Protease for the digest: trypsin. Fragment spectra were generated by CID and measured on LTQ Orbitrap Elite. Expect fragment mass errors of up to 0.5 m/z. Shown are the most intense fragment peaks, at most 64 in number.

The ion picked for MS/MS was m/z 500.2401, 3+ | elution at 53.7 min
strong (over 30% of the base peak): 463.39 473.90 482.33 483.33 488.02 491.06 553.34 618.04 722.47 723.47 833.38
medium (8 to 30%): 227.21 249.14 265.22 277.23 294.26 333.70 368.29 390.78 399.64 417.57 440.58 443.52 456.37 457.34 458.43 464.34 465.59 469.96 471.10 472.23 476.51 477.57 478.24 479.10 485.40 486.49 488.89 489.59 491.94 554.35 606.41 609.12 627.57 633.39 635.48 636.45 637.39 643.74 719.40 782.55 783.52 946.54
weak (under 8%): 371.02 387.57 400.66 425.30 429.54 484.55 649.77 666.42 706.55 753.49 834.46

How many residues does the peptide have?
13 amino acid residues.

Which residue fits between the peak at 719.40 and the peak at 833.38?
The gap is 113.98, which matches asparagine (N), residue mass 114.04.

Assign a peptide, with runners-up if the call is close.
1. YTPEDLNLAYDGK: 99%

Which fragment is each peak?
- y4, 482.33
- y5, 553.34
- y5++, 277.23
- y6, 666.42
- y6++, 333.70
- y7++, 390.78
- y11++, 618.04
- b2, 265.22
- b5, 606.41
- b6, 719.40
- b7, 833.38
- b8, 946.54
- b8++, 473.90
- y5 M+1, 554.35
- b7 M+1, 834.46